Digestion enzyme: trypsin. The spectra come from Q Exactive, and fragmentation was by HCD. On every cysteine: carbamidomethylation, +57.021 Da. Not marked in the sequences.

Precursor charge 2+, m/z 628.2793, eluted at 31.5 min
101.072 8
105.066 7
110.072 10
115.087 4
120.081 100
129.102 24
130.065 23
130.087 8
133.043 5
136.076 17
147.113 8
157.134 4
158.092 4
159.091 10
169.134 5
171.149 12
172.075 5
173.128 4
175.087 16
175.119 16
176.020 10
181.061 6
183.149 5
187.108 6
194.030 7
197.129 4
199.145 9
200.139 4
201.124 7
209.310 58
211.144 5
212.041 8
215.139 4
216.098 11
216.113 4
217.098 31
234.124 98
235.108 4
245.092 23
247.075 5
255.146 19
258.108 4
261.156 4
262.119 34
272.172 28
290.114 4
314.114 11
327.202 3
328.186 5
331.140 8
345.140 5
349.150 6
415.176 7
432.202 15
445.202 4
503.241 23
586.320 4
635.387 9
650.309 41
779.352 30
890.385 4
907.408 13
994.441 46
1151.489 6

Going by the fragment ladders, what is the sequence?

Charge 2+ and m/z 628.2793 put the neutral mass of the precursor at 1254.544 Da.

We read the y series from the C-terminus, starting from water plus a proton (19.018):
y1 175.119: +156.101 = R
y2 272.172: +97.053 = P
y3 432.202: +160.030 = C(+57.02)
y4 503.241: +71.039 = A
y5 650.309: +147.068 = F
y6 779.352: +129.043 = E
y7 907.408: +128.056 = Q
y8 994.441: +87.033 = S
Final y -> MH+: 261.11 = a gap that could be F + N

The b ladder begins at 1.007 (a proton) and is read from the N-terminus:
b2 262.119: +261.112 = a gap that could be F + N
b3 349.150: +87.031 = S

What the steps support is {261.112}SQEFACPR; they leave the rest open.

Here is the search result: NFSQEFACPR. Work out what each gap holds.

261.112 = NF (calculated 261.111)
Calculated mass 1254.545 Da; observed 1254.544 Da.

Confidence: 0.99
Assigned peaks: 175.119 [y1+], 272.172 [y2+], 432.202 [y3+], 503.241 [y4+], 650.309 [y5+], 779.352 [y6+], 907.408 [y7+], 994.441 [y8+], 262.119 [b2+], 349.150 [b3+], 158.092 [y1-NH3+], 255.146 [y2-NH3+], 415.176 [y3-NH3+], 890.385 [y7-NH3+], 445.202 [y7-H2O++], 245.092 [b2-NH3+], 331.140 [b3-H2O+], 234.124 [a2+], 216.098 [int. SQ], 217.098 [int. FS-H2O], 235.108 [int. FS], 258.108 [int. QE], 345.140 [int. SQE], 101.072 [imm. Q], 120.081 [imm. F], 133.043 [imm. C(cam)]